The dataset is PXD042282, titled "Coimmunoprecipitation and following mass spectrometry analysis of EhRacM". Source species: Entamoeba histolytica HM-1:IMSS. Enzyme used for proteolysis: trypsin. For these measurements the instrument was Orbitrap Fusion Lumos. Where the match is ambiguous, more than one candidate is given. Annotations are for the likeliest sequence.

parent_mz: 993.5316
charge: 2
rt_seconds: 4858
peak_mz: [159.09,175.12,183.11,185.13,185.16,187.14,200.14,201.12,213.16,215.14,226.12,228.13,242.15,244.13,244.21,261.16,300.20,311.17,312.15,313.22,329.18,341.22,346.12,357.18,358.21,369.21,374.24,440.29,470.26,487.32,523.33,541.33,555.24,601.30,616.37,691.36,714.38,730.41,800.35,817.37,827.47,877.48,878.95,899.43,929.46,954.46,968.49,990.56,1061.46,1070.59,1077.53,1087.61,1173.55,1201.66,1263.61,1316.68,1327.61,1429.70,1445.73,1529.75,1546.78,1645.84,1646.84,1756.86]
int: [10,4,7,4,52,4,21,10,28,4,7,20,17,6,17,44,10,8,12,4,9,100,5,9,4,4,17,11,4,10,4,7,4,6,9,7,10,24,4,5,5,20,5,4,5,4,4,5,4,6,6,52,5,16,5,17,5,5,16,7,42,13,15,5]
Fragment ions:
- internal-VT-H2O, 183.11
- a2+, 185.16
- internal-QV-CO, 200.14
- internal-VT, 201.12
- b2+, 213.16
- internal-QV, 228.13
- internal-IQ, 242.15
- y2-NH3+, 244.13
- y2+, 261.16
- internal-QVT-H2O, 311.17
- a3+, 313.22
- internal-QVT, 329.18
- b3+, 341.22
- internal-TED, 346.12
- internal-NEL, 357.18
- internal-PLF, 358.21
- y3+, 374.24
- b4+, 440.29
- internal-NELI, 470.26
- y4+, 487.32
- b5-H2O+, 523.33
- b5+, 541.33
- internal-PLFNE, 601.30
- y5+, 616.37
- internal-PLFNEL, 714.38
- y6+, 730.41
- y7+, 877.48
- y8+, 990.56
- y9-NH3+, 1070.59
- y9+, 1087.61
- y10+, 1201.66
- y11+, 1316.68
- y12+, 1445.73
- y13-NH3+, 1529.75
- y13+, 1546.78
- y14+, 1645.84
- y14+ M+1, 1646.84
- y15-NH3+, 1756.86
Hits:
#1 VIQVTEDNPLFNELINK, 99%
Modified residues: none; Formula: C89H144N22O29; Theoretical neutral mass: 1985.0470 Da; Explained intensity: 81%; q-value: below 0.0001; Protein match: Ubiquitin carboxyl-terminal hydrolase, putative (EHI_200820, C4M3Y7); Taxon: Entamoeba histolytica; Observed mass: 1985.049 Da